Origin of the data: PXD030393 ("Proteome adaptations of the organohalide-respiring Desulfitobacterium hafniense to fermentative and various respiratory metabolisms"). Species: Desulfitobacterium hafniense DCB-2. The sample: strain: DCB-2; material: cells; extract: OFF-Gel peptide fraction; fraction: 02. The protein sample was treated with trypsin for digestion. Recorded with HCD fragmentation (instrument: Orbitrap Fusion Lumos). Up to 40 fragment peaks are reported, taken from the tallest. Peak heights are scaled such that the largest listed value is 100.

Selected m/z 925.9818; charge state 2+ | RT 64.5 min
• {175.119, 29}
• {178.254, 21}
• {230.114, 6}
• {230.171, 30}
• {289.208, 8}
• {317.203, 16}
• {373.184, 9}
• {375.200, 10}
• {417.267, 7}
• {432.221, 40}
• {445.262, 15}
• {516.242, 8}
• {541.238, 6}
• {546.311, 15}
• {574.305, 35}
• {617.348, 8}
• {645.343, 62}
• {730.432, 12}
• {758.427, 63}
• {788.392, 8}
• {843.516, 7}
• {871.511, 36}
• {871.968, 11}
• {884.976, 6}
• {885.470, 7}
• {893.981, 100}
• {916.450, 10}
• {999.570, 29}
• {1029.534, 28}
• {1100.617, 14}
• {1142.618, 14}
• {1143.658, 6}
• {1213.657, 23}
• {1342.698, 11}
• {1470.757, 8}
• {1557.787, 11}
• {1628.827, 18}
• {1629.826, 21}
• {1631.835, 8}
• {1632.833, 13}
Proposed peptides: {"(+229.16)-SQEAIIQTQTM(+15.99)AER": 0.99}
Modified residues: a TMT 6/10/11-plex tag on the N-terminus and oxidation on M11
Molecular formula: C73[13C]4H132N21[15N]O28S
Cleavages seen: 10 of 13
Organism: Desulfitobacterium hafniense
Neutral mass: 1849.949 Da
Peak labels: 175.119 (y1); 230.114 (internal QT); 230.171 (tag ion); 289.208 (a1); 317.203 (b1); 375.200 (y3); 417.267 (a2); 445.262 (b2); 546.311 (a3); 574.305 (b3); 617.348 (a4); 645.343 (b4); 730.432 (a5); 758.427 (b5); 788.392 (y7-CH4SO); 843.516 (a6); 871.511 (b6); 893.981 (precursor-CH4SO++); 916.450 (y8-CH4SO); 999.570 (b7); 1029.534 (y9-CH4SO); 1100.617 (b8); 1142.618 (y10-CH4SO); 1213.657 (y11-CH4SO); 1342.698 (y12-CH4SO); 1470.757 (y13-CH4SO)